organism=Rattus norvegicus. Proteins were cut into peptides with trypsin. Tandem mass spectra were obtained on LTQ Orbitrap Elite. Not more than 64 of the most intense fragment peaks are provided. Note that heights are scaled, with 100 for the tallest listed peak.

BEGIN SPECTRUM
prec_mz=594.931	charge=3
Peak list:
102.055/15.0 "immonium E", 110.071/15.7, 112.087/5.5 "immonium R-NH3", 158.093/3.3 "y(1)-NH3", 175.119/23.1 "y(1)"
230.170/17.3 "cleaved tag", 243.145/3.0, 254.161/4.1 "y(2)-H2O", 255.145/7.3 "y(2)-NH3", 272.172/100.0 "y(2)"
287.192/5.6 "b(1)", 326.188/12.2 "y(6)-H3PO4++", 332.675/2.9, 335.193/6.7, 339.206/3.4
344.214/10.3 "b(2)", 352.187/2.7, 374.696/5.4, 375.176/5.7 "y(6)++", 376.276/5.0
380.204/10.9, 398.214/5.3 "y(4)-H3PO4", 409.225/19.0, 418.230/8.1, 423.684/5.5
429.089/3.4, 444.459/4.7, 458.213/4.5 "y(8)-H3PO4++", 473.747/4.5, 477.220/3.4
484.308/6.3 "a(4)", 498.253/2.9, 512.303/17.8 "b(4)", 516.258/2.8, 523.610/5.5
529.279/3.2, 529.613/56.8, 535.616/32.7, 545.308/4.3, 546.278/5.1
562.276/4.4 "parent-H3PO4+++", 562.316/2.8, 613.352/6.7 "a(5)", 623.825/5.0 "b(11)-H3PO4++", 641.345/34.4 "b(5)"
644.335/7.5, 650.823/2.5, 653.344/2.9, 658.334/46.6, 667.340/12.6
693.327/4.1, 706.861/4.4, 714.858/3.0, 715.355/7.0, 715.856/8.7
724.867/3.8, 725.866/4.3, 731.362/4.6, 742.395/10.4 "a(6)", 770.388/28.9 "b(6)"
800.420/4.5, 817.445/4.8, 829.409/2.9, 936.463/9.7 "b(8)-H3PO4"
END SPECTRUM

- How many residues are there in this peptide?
  14 residues in total.

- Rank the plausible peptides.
  1. (tmt)-GGPAEEPS(ph)PRGS(ph)PR, probability 99%